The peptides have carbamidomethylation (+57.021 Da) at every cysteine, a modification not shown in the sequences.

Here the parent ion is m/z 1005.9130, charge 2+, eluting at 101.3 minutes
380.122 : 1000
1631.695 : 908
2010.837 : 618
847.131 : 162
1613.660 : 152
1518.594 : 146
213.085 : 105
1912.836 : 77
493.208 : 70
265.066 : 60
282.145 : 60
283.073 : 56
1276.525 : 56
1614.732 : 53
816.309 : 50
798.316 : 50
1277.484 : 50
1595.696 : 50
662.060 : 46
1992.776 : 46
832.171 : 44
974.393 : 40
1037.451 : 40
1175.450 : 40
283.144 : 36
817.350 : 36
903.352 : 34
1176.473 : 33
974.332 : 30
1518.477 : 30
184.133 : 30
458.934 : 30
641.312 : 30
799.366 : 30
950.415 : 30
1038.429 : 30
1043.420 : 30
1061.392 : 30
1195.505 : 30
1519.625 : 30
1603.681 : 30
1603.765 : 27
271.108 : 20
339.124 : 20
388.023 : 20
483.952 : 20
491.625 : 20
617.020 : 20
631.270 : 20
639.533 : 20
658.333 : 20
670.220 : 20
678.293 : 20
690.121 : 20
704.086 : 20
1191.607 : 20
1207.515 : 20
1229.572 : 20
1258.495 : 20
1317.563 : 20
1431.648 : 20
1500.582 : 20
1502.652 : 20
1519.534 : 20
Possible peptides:
- SGGGSGGGGGGGASASNTGGQIPS[Phospho]P (prob. 90%)
Mods: phosphorylation on S24
Calculated mass: 2009.8076 Da
Matched intensity: 57%
Bond coverage: 10 of 24
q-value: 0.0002
Order not fixed by the main ion series: S1-A13, G20-Q21, S24-P25
Ions assigned: 282.145 (y3-H3PO4), 283.073 (y2), 380.122 (y3), 493.208 (y4), 678.293 (y6), 798.316 (b13-H2O), 816.309 (b13), 903.352 (b14), 950.415 (y9), 974.393 (b15), 1043.420 (b16-H2O), 1175.450 (b17), 1195.505 (y12), 1258.495 (b18-H2O), 1276.525 (b18), 1500.582 (b21-H2O), 1518.594 (b21), 1613.660 (b22-H2O), 1631.695 (b22)

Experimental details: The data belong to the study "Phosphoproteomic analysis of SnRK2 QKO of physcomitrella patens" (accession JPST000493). The sample: organism: Physcomitrella patens. The proteins had been digested by trypsin. The measurements were made on TripleTOF 5600.